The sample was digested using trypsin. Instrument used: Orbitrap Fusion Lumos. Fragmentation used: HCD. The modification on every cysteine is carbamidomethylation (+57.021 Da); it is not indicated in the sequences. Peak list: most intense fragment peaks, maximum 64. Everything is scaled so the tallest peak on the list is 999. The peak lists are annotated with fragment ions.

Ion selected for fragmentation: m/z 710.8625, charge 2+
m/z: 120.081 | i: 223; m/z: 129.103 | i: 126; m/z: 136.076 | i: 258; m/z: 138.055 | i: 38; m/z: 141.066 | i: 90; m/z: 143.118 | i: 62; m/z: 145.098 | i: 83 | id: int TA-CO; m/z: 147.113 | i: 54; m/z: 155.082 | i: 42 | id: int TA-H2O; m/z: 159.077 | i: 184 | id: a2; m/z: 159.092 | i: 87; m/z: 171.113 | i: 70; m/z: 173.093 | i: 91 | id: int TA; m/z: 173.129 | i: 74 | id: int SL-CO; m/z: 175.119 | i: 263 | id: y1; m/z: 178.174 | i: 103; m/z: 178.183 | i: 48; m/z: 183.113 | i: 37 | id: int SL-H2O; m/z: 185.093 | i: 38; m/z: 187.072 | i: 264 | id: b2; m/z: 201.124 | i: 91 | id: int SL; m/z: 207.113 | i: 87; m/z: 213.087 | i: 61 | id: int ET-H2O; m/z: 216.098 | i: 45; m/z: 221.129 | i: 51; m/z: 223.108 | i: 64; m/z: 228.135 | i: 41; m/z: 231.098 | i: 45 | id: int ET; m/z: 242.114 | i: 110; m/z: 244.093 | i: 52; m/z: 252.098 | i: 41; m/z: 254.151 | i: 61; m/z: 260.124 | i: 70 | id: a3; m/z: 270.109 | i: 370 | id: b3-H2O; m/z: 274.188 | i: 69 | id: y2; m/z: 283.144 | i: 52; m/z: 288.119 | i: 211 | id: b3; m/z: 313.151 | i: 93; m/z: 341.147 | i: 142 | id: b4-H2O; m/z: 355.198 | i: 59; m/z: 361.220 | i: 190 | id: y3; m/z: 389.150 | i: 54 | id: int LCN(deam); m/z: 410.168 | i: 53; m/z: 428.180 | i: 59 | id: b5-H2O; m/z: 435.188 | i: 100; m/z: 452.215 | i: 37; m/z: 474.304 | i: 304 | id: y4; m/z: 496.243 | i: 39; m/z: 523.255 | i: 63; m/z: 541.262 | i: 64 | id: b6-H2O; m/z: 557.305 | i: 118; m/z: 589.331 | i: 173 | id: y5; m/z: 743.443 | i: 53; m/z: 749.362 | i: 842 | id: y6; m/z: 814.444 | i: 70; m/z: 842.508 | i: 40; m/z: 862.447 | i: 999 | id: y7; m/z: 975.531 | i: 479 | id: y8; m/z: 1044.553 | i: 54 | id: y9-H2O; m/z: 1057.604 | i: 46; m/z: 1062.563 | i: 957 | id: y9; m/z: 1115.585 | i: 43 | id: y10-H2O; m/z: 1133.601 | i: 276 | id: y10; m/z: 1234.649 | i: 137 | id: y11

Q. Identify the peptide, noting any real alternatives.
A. GETASLLCN(deam)ISVR
ID confidence: 99%

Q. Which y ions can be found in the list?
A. y1, y2, y3, y4, y5, y6, y7, y8, y9, y10 and y11.

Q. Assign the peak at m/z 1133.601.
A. m/z 1133.601 is identified as y10, representing the last 10 residues (ASLLCNISVR), charge 1+.